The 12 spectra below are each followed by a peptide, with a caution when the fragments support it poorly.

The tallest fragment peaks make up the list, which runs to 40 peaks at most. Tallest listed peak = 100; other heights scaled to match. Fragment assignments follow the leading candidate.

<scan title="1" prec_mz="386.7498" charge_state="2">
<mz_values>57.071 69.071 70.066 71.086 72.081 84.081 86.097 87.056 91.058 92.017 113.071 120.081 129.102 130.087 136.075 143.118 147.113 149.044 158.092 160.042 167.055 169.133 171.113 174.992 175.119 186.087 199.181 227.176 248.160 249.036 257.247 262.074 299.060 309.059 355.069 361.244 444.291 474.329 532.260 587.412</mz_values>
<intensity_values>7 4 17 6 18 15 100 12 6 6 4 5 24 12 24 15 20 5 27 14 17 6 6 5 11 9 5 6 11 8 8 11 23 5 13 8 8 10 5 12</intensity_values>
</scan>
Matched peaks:
147.113: y1
248.160: y2
361.244: y3
474.329: y4
587.412: y5
186.087: b2
129.102: y1-H2O
130.087: y1-NH3
158.092: a2
84.081: Imm-K-NH3
86.097: Imm-L/I
87.056: Imm-N
Possible peptides: {"ANLIITK": "80%", "ANIITIK": "5%", "other": "15%"}
The evidence is split between these peptides.

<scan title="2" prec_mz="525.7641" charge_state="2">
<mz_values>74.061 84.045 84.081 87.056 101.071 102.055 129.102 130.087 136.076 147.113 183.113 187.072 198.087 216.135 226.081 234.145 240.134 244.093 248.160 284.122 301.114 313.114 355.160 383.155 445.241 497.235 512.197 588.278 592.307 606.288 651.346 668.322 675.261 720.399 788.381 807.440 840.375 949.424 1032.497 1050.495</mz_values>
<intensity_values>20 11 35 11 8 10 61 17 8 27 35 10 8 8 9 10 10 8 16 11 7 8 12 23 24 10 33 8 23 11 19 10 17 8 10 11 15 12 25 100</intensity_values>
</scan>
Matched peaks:
147.113: y1
234.145: y2
445.241: y4
592.307: y5
720.399: y6
807.440: y7
244.093: b2
606.288: b5
129.102: y1-H2O
130.087: y1-NH3
216.135: y2-H2O
226.081: b2-H2O
313.114: b3-H2O
588.278: b5-H2O
74.061: Imm-T
84.081: Imm-K-NH3
87.056: Imm-N
Possible peptides: {"(+27.99)-NTSKFPNSK": "85%", "NT(+27.99)SKFPNSK": "5%"}
Same sequence; the site is what is uncertain.

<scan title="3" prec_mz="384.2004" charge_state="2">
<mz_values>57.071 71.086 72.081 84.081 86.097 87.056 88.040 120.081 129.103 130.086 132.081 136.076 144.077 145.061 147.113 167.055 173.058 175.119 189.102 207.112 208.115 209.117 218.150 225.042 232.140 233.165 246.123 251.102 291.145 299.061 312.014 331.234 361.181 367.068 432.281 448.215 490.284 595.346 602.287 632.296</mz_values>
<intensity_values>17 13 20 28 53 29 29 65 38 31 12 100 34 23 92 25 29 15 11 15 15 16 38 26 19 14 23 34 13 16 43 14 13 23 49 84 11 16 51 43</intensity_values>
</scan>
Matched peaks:
147.113: y1
218.150: y2
331.234: y3
432.281: y4
595.346: y5
173.058: b2
129.103: y1-H2O
130.086: y1-NH3
88.040: a1
145.061: a2
84.081: Imm-K-NH3
86.097: Imm-L/I
136.076: Imm-Y
Possible peptides: {"DGYTLAK": "99%"}

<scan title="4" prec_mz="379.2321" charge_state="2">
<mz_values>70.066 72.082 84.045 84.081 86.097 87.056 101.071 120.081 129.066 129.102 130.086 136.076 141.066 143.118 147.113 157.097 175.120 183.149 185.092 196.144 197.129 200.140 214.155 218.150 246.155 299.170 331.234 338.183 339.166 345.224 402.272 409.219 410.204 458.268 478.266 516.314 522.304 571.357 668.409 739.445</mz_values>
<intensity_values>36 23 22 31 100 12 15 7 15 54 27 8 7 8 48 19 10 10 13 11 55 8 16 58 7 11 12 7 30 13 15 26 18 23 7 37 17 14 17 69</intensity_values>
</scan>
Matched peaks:
147.113: y1
218.150: y2
331.234: y3
402.272: y4
516.314: y5
129.102: y1-H2O
130.086: y1-NH3
200.140: y2-H2O
338.183: b3-H2O
339.166: b3-NH3
409.219: b4-H2O
410.204: b4-NH3
522.304: b5-H2O
101.071: a1
214.155: a2
299.170: int. INA
84.045: Imm-Q-NH3
84.081: Imm-K-NH3
86.097: Imm-L/I
87.056: Imm-N
Possible peptides: {"QINAIAK": "99%"}

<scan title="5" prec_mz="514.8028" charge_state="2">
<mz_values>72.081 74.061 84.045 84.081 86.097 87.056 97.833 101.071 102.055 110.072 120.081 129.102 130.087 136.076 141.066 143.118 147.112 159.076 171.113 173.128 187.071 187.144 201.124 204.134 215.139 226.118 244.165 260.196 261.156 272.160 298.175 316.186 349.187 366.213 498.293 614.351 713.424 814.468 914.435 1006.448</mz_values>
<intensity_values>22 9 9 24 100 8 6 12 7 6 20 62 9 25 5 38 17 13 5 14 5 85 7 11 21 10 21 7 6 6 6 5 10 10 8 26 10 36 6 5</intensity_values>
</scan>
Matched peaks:
147.112: y1
244.165: y2
272.160: y4++
614.351: y5
713.424: y6
814.468: y7
215.139: b2
316.186: b3
129.102: y1-H2O
130.087: y1-NH3
298.175: b3-H2O
74.061: a1
187.144: a2
143.118: int. VA-CO
171.113: int. VA
173.128: int. TV-CO
201.124: int. TV
72.081: Imm-V
84.081: Imm-K-NH3
86.097: Imm-L/I
Possible peptides: {"TITVALE(+57.02)PK": "70%", "other": "30%"}

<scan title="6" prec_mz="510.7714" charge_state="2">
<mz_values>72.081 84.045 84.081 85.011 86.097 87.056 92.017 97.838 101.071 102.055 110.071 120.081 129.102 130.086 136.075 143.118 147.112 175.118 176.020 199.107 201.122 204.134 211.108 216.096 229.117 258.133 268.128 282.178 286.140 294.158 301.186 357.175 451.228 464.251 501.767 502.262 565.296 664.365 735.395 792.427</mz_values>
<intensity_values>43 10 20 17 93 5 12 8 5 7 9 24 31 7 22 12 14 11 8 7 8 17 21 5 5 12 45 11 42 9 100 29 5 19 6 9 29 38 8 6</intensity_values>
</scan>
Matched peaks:
147.112: y1
204.134: y2
301.186: y3
464.251: y4
565.296: y5
664.365: y6
735.395: y7
792.427: y8
229.117: b2
286.140: b3
357.175: b4
129.102: y1-H2O
130.086: y1-NH3
211.108: b2-H2O
268.128: b3-H2O
201.122: a2
501.767: p-H2O++
502.262: p-NH3++
216.096: int. SGA
72.081: Imm-V
84.081: Imm-K-NH3
86.097: Imm-L/I
136.075: Imm-Y
Possible peptides: {"(+27.99)-ISGAVTYPGK": "85%", "other": "15%"}

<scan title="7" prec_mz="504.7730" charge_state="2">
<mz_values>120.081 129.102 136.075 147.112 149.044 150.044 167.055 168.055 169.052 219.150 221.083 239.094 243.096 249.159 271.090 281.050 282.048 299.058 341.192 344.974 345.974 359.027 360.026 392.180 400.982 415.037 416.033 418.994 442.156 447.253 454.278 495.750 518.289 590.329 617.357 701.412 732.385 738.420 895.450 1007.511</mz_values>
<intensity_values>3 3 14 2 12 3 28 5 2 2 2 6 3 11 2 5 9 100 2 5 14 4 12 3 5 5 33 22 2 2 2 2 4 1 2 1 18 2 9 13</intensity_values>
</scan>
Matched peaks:
147.112: y1
447.253: y5
518.289: y6
617.357: y7
732.385: y8
895.450: y9
392.180: b3
129.102: y1-H2O
249.159: a2
136.075: Imm-Y
Possible peptides: {"IYDVAAGTAK": "95%"}

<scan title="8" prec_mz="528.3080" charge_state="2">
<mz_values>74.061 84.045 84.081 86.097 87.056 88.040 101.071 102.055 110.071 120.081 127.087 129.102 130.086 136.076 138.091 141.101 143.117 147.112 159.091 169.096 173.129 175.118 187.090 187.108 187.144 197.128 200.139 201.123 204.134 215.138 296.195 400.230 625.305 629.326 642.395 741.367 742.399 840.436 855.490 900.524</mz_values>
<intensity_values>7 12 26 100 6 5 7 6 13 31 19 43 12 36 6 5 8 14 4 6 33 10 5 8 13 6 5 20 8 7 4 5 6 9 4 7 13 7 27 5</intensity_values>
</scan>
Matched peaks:
147.112: y1
204.134: y2
629.326: y6
742.399: y7
855.490: y8
201.123: b2
129.102: y1-H2O
130.086: y1-NH3
187.108: y2-NH3
296.195: b3-H2O
74.061: a1
173.129: a2
187.144: int. TI-CO
197.128: int. TI-H2O
215.138: int. TI
84.081: Imm-K-NH3
86.097: Imm-L/I
87.056: Imm-N
Possible peptides: {"TVLINTID(-18.01)GK": "35%", "TVLINTLD(-18.01)GK": "35%", "TVLINT(-18.01)IDGK": "20%"}

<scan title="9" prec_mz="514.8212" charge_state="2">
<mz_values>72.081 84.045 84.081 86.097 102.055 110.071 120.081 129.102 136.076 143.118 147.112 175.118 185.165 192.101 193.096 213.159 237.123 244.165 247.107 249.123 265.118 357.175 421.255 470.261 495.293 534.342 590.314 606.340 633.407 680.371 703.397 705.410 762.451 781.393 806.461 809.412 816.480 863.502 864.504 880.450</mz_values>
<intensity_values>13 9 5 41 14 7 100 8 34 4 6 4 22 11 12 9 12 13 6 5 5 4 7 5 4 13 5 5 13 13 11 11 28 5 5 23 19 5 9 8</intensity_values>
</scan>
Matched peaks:
147.112: y1
590.314: y5
703.397: y6
816.480: y7
213.159: b2
129.102: y1-H2O
185.165: a2
357.175: int. ID(+57.02)A
470.261: int. IID(+57.02)A
72.081: Imm-V
84.081: Imm-K-NH3
86.097: Imm-L/I
Possible peptides: {"VIIID(+57.02)ALSK": "70%", "other": "30%"}

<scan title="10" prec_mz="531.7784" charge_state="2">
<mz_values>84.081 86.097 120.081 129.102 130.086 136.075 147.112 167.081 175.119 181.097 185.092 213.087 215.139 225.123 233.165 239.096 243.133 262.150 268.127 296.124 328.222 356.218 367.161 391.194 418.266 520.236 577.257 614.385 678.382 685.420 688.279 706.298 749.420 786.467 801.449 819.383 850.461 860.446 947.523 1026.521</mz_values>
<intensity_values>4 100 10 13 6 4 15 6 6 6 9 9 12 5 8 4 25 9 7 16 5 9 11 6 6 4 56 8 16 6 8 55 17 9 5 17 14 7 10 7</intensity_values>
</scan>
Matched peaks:
147.112: y1
418.266: y4
678.382: y6
749.420: y7
850.461: y8
947.523: y9
213.087: b2
129.102: y1-H2O
130.086: y1-NH3
614.385: y6-CH4SO
685.420: y7-CH4SO
786.467: y8-CH4SO
296.124: b3-H2O
367.161: b4-H2O
185.092: a2
215.139: int. TI
84.081: Imm-K-NH3
86.097: Imm-L/I
Possible peptides: {"(+27.99)-SPTAM(+15.99)LGTIK": "50%", "S(+27.99)PTAM(+15.99)LGTIK": "40%"}
Same sequence; the site is what is uncertain.

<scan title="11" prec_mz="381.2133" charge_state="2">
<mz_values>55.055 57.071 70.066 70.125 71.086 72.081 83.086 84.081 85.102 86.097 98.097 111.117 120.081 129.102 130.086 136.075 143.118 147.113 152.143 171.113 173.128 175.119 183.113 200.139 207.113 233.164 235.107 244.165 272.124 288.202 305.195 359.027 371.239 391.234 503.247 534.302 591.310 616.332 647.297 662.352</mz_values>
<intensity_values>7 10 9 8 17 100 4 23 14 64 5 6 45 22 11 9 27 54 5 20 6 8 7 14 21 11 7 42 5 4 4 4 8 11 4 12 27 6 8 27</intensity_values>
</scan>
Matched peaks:
147.113: y1
244.165: y2
391.234: y3
591.310: y5
662.352: y6
171.113: b2
129.102: y1-H2O
130.086: y1-NH3
503.247: y4-NH3
143.118: a2
272.124: int. AAE
70.066: Imm-P
72.081: Imm-V
84.081: Imm-K-NH3
120.081: Imm-F
Possible peptides: {"VAAEFPK": "98%"}

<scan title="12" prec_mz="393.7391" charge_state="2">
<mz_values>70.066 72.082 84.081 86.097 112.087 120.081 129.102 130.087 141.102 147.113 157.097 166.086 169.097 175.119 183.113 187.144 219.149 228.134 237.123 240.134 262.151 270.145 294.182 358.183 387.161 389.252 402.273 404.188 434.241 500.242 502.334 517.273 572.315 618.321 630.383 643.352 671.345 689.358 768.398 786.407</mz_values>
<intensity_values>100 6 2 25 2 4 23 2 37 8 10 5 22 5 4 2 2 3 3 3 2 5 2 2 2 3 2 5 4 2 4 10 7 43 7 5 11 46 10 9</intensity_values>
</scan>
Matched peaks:
147.113: y1
402.273: y4
630.383: y6
157.097: b2
130.087: y1-NH3
129.102: a2
72.082: Imm-V
84.081: Imm-K-NH3
86.097: Imm-L/I
Possible peptides: {"GVEVAALK": "45%", "other": "55%"}

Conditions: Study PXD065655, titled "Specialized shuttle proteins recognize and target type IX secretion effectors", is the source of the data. The sample comes from Flavobacterium johnsoniae. The peptides come from proteins digested with trypsin. Spectra from Q Exactive Plus. Where isotope peaks gave a fragment's charge, it was converted to its singly charged m/z.